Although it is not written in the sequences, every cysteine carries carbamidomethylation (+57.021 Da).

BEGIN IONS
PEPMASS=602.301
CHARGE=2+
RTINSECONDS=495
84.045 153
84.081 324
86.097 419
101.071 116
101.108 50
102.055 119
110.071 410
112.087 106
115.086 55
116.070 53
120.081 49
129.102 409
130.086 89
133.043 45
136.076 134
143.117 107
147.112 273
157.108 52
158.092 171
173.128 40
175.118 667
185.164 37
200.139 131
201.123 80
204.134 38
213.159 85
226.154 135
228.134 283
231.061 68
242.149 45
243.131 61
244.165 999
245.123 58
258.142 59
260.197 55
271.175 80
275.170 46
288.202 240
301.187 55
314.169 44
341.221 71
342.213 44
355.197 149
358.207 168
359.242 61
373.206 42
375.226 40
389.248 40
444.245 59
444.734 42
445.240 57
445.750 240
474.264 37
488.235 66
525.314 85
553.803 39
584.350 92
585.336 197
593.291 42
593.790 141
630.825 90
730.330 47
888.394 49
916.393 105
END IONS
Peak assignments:
- 175.118: y(1) +R
- 288.202: y(2) +L
- 474.264: y(4) +GE
- 730.330: b(6)
- 916.393: b(8) +GE
- 157.108: y(1)-H2O
- 158.092: y(1)-NH3
- 271.175: y(2)-NH3
- 593.291: precursor-H2O++
- 593.790: precursor-NH3++
- 84.045: E-H2O immonium
- 86.097: L/I immonium
- 102.055: E immonium
- 112.087: R-NH3 immonium
ID: RDSLEEGELR
Assignment confidence: strong
PTMs: none; Formula: C48H82N16O20; Theoretical neutral mass: 1202.5891 Da; Bonds covered: 3 of 9; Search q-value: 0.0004; Neutral mass: 1202.587 Da; Residues whose order the peaks leave open: R1-E6, G7-E8

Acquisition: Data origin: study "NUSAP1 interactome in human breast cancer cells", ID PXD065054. Origin (species): Homo sapiens. Conditions of this sample: strain: MDA-MB-231; material: cell lysate; genotype: stable Flag-NUSAP1 expression; health: triple-negative breast cancer; treatment: MG132; dose: 10 µM; time: 6 h; extract: anti-Flag immunoprecipitation. Proteolysis was carried out with trypsin. Run on Q Exactive HF, fragmented with HCD.